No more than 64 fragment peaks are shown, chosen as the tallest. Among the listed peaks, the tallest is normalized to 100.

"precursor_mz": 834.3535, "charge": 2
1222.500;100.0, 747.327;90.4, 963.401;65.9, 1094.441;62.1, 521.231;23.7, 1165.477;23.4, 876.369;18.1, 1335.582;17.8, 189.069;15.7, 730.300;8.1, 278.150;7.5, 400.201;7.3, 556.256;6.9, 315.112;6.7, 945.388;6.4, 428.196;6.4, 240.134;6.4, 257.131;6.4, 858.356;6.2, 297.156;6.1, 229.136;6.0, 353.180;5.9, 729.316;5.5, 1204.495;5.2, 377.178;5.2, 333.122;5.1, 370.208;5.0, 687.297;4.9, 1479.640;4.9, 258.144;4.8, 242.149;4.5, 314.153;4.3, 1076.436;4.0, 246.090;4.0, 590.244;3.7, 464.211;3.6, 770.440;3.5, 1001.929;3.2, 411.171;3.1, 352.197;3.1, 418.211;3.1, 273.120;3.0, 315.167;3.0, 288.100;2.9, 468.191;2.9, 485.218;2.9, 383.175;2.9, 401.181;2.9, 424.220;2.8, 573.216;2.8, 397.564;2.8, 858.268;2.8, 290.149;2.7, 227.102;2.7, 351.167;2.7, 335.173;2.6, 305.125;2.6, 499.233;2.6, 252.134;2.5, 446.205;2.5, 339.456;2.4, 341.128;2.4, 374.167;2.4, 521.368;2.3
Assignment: GMGSLGAMSEPEGSSDR
Confidence: secure
Mods: none | Chemical formula: C64H106N20O28S2 | Bond coverage: 13 of 16 | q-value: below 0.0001 | From protein: Inosine-5'-monophosphate dehydrogenase (guaB, Q8KCW4) | Taxon: Chlorobaculum tepidum | Residues the ladder does not order: G1-M2, P11-E12, D16-R17
Peaks accounted for: y12+ (1222.500), y7+ (747.327), y9+ (963.401), y10+ (1094.441), y5+ (521.231), y11+ (1165.477), y8+ (876.369), y13+ (1335.582), b2+ (189.069), y7-NH3+ (730.300), b7-H2O+ (556.256), b4-H2O+ (315.112), y9-H2O+ (945.388), b5-H2O+ (428.196), int(GSL-H2O) (240.134), y8-H2O+ (858.356), y7-H2O+ (729.316), b13+ (1204.495), y3+ (377.178), b4+ (333.122), b8-H2O+ (687.297), y15+ (1479.640), int(GSL) (258.144), int(LGA) (242.149), y10-H2O+ (1076.436), b3+ (246.090), y4+ (464.211), a5+ (418.211), y2-NH3+ (273.120), int(GSLG) (315.167), b6-H2O+ (485.218), int(PEGSSD) (573.216), y2+ (290.149), int(EP) (227.102), b5+ (446.205)

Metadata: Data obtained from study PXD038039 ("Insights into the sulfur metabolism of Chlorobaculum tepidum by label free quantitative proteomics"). Organism(s): Chlorobaculum tepidum TLS. Digestion: trypsin. Fragmentation = HCD.